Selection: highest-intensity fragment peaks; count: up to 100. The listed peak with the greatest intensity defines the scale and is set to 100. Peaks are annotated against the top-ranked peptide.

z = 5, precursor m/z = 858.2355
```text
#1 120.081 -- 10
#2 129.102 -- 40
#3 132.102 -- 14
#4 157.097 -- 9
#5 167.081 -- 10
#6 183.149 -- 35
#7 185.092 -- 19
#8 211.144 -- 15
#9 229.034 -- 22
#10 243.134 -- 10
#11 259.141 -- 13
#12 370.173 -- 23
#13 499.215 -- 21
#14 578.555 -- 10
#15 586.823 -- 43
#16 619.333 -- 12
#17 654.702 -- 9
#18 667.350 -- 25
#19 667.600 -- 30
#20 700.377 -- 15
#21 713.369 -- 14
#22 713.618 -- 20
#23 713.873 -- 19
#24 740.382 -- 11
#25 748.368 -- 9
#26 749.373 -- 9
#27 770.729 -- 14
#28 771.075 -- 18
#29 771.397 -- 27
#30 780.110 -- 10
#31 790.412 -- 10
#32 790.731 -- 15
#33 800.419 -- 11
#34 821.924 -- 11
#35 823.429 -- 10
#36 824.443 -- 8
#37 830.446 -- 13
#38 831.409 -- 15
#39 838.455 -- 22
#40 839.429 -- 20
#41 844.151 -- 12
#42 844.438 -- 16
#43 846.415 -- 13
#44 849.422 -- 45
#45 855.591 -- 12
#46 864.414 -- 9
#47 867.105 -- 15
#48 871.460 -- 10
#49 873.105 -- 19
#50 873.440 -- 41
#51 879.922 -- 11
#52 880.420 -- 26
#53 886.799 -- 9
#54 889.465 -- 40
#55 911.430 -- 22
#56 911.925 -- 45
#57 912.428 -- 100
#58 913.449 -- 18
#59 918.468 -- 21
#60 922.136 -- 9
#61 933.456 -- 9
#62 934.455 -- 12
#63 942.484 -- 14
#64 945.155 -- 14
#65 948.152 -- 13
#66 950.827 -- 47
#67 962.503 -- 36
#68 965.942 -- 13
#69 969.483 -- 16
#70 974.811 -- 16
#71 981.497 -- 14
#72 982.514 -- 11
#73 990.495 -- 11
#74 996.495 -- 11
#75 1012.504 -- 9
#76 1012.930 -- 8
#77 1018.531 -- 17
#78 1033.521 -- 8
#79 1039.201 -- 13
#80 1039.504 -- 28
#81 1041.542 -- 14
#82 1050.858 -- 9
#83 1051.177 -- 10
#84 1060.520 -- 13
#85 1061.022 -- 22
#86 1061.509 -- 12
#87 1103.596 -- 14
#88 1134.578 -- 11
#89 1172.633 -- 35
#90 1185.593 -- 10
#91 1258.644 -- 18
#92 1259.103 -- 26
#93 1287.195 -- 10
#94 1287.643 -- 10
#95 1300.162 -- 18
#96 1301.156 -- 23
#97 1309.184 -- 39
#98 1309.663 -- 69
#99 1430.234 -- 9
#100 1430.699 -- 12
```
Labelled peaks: 132.10 y1, 619.33 y5, 748.37 y6, 849.42 y7, 962.50 y8, 1172.63 y10, 586.82 y10++, 1134.58 b19++, 790.41 b20+++, 1258.64 b21++, 839.43 b21+++, 1309.18 b22++, 873.11 b22+++, 934.46 b24+++, 243.13 y2-H2O, 831.41 y7-H2O, 211.14 b2-NH3, 838.46 b7-H2O, 990.50 b17-NH3++, 1300.16 b22-H2O++, 370.17 PSGQ internal, 499.22 PSGQE internal, 120.08 imm(F), 873.44 b22+++ M+1
Likeliest peptide: KVLEEEKEAINQETVQQRDTFTPSGQEPILTEKETEL
Confidence in the match: highly likely, 90%
Runners-up: none
Modifications: none; Elemental formula: C184H300N48O69; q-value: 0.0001; Source protein: Microtubule-associated protein 2 (MAP2, P11137); Species: Homo sapiens; Residues whose order the peaks leave open: K1-D19, P23-S24, G25-E27, P28-I29, K33-E36

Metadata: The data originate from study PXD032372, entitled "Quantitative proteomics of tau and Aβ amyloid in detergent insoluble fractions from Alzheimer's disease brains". Sample source (organism): Homo sapiens. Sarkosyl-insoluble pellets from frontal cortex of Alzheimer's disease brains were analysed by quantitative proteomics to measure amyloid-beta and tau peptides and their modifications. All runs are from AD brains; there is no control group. Sample conditions: material: frontal cortex; clinical group: Alzheimer's disease. Proteins were proteolysed with Lys-N. Instrument: Orbitrap Eclipse; fragmentation: HCD.